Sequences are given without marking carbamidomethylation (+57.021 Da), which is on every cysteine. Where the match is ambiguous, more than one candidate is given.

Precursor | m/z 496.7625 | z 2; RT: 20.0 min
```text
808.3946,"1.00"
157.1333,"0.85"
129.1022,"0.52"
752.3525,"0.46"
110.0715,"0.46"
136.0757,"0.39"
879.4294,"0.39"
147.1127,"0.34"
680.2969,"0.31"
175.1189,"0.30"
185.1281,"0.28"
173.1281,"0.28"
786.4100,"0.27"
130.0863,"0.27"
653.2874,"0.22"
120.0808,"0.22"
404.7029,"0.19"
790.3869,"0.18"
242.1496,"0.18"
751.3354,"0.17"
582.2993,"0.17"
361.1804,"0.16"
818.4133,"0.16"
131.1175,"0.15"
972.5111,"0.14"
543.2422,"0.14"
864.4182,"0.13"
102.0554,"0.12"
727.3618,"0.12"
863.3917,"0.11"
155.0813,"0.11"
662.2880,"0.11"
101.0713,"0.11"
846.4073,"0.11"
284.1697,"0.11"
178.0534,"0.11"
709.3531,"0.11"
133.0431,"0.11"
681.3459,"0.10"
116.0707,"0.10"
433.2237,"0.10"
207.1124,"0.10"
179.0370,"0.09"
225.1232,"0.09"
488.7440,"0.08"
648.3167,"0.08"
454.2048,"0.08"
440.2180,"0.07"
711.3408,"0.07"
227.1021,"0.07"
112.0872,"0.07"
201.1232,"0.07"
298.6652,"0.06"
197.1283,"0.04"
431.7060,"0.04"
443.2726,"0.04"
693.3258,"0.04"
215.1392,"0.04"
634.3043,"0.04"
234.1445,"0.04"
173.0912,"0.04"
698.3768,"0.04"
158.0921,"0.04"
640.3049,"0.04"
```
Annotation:
y1: 147.1127
y2: 284.1697
y5: 711.3408
y6: 808.3946
y6++: 404.7029
y7: 879.4294
y7++: 440.2180
b2: 185.1281
b6: 709.3531
b7: 846.4073
y1-H2O: 129.1022
y1-NH3: 130.0863
y5-H2O: 693.3258
y6-H2O: 790.3869
y7-NH3++: 431.7060
a2: 157.1333
a7: 818.4133
internal PE[Cation:Na]LYH: 662.2880
imm. H: 110.0715
imm. Y: 136.0757
Assignment: IAPELYHK with a sodium ion in place of a proton (+21.982 Da); the site is not settled (90%)
Protein match: Lysine--tRNA ligase (KARS1, Q15046)
Observed mass: 991.510 Da

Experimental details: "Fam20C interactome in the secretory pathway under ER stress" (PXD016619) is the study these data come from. Organism(s): Homo sapiens. The peptides come from proteins digested with trypsin. The fragmentation method was HCD, and the measurements were made on Q Exactive.